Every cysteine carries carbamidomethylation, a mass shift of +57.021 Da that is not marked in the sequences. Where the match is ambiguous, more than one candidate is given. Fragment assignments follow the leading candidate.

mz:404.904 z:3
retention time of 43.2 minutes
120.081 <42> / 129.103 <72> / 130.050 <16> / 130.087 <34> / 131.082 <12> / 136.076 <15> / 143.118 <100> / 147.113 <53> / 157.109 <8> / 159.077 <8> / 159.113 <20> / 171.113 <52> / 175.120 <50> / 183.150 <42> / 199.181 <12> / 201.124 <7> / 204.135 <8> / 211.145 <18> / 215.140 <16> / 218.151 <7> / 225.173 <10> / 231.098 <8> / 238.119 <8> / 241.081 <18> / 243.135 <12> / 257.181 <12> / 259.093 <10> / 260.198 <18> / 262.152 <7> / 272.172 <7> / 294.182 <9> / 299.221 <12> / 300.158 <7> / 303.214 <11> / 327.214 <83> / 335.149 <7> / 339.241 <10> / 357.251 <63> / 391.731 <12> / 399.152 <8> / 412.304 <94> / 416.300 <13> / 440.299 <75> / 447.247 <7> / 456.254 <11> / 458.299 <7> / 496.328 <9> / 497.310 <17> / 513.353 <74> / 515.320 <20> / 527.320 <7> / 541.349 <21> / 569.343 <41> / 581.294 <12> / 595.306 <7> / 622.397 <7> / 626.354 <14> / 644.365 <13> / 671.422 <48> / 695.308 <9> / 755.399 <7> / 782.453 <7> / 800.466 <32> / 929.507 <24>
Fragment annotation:
y1+ +K: 147.113
y2+ +L: 260.198
y3+ +P: 357.251
y4+ +T: 458.299
y5+ +G: 515.320
y6+ +E: 644.365
b3+ +RLG: 327.214
b4+ +L: 440.299
b5+ +E: 569.343
y1-H2O+: 129.103
y1-NH3+: 130.087
y3-H2O+: 339.241
y5-H2O+: 497.310
y6-H2O+: 626.354
a3+: 299.221
a4+: 412.304
a5+: 541.349
internal GLE: 300.158
Match: RLGLEEGTPLK
Match probability: 99%
Molecular formula: C53H93N15O17
Bond coverage: 8 of 10
Precursor neutral mass: 1211.690 Da

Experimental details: Recorded for this sample: organism: Clostridium kluyveri-dominated enrichment culture; material: cell pellet; medium: mineral medium. Protease for the digest: trypsin. The spectra come from Q Exactive, and fragmentation was by HCD.